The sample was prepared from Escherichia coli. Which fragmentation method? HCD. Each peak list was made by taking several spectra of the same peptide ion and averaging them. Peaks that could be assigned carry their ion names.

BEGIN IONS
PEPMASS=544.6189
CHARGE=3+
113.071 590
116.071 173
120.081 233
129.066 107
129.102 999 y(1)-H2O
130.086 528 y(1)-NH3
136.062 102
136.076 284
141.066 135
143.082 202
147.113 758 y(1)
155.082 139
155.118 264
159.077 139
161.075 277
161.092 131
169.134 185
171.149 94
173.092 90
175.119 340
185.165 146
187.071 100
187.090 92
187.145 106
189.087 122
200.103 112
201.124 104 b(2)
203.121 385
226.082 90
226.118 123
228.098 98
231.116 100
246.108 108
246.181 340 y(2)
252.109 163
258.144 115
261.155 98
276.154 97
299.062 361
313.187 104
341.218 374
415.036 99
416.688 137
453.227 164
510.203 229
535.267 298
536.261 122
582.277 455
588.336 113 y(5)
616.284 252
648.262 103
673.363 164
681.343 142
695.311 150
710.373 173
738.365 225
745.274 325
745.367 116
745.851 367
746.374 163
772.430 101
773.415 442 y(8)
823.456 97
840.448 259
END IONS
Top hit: TVDAAKIC(+57.02)GGAENVVK (prob. 0.90)
Mods: carbamidomethylation on C8
Calculated mass: 1630.8349 Da
Explained intensity: 24%
Bonds covered: 5 of 15
Protein match: Prophage lipoprotein Bor homolog (borD, P77330)
Position in protein: 51-66
Order not shown by the fragments: T1-V2, D3-C8, G9-A11, E12-V14